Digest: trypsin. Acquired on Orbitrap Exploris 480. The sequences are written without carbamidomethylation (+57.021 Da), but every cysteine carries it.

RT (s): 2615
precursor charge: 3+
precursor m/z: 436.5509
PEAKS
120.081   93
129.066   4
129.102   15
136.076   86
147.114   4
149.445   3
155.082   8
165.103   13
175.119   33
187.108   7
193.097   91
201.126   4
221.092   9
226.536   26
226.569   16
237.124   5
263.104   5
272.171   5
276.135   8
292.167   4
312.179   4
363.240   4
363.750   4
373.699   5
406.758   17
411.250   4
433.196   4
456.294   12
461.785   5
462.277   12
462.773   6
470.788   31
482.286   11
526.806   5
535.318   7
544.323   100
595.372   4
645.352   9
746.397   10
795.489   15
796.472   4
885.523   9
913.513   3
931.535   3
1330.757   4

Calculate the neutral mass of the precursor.
Result 1306.631 Da; calc: (m/z − 1.00728) × 3.

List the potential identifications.
EAFDVTYAVHR
P(correct): 99%

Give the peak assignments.
175.119 = y1; 312.179 = y2; 411.250 = y3; 482.286 = y4; 645.352 = y5; 746.397 = y6; 373.699 = y6++; 120.081 = Imm-F; 136.076 = Imm-Y

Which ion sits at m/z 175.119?
The signal at m/z 175.119 is annotated y1: the last residue (R), charge 1+.